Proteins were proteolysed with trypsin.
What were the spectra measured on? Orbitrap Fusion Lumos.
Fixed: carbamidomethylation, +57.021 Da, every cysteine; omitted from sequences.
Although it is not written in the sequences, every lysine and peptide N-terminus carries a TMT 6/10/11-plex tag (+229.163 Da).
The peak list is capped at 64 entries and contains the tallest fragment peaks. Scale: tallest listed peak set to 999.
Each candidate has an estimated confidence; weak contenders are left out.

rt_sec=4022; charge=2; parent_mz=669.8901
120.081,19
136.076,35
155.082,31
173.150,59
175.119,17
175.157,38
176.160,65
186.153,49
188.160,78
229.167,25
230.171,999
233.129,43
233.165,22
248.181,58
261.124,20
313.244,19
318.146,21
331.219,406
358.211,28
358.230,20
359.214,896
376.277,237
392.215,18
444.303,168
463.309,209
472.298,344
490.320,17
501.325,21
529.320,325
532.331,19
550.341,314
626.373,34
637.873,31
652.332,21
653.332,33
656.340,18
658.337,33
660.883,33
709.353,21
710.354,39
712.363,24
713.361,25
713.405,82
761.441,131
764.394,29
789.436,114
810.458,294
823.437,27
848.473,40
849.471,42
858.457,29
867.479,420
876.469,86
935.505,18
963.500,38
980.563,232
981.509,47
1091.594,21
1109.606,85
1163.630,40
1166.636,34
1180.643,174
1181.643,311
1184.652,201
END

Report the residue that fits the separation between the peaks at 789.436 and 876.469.
The residue mass of serine (S) is 87.032, which matches the gap of 87.033.

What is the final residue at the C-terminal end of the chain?
K (lysine).

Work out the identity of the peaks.
imm Y 136.08
internal-GP 155.08
whole tag 230.17
internal-PY-CO 233.13
internal-PY 261.12
internal-GPY 318.15
a1 331.22
b1 359.21
y1 376.28
a2 444.30
y2 463.31
b2 472.30
a3 501.33
b3 529.32
y3-H2O 532.33
y3 550.34
b4 626.37
parent-H2O++ 660.88
y4 713.41
a5 761.44
b5 789.44
y5 810.46
a6 848.47
y6-H2O 849.47
b6-H2O 858.46
y6 867.48
b6 876.47
a7 935.51
b7 963.50
y7 980.56

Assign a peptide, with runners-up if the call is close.
ELGPYSSK
Chance of being right: 0.99